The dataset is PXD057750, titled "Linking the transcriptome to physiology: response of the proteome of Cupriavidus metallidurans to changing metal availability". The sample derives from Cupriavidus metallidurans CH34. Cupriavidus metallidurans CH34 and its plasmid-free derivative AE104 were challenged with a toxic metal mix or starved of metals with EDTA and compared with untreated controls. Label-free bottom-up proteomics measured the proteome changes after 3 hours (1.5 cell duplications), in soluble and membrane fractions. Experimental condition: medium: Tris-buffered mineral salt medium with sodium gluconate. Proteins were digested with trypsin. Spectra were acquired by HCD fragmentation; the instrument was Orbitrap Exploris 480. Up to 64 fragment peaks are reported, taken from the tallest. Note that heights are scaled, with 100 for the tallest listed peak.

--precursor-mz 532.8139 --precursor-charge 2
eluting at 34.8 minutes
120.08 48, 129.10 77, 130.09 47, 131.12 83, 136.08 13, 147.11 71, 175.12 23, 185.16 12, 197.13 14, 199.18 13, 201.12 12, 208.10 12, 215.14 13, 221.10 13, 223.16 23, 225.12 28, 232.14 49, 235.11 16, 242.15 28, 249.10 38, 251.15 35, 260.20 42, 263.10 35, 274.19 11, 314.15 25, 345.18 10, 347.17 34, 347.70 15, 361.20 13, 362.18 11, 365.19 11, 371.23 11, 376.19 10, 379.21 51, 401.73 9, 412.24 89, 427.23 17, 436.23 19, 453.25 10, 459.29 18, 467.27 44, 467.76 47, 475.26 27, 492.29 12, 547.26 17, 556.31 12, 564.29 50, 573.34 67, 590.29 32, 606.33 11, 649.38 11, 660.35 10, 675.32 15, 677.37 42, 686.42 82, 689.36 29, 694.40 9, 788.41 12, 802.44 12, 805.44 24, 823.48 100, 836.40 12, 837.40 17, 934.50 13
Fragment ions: y1-H2O 129.10; y1-NH3 130.09; y1 147.11; int HL-CO 223.16; b2-NH3 225.12; b2 242.15; int HL 251.15; y2 260.20; int NAQ 314.15; b3-H2O 361.20; b3-NH3 362.18; y3-NH3 371.23; b3 379.21; y7++ 412.24; int LNAQ 427.23; int HLNA 436.23; y4 459.29; y8-NH3++ 467.76; b4-NH3 475.26; b4 492.29; y5-NH3 556.31; y5 573.34; b5 606.33; b6-NH3 660.35; b6 677.37; y6 686.42; y7 823.48; y8-NH3 934.50
Proposed peptides:
- IQHLNAQLK, 99%
Modified residues: none; Calculated mass: 1063.6138 Da; Intensity explained: 57%; Backbone bonds with an ion: 7 of 8; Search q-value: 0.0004; From protein: Bacterioferritin (bfr, Q1LRU2); Organism: Cupriavidus metallidurans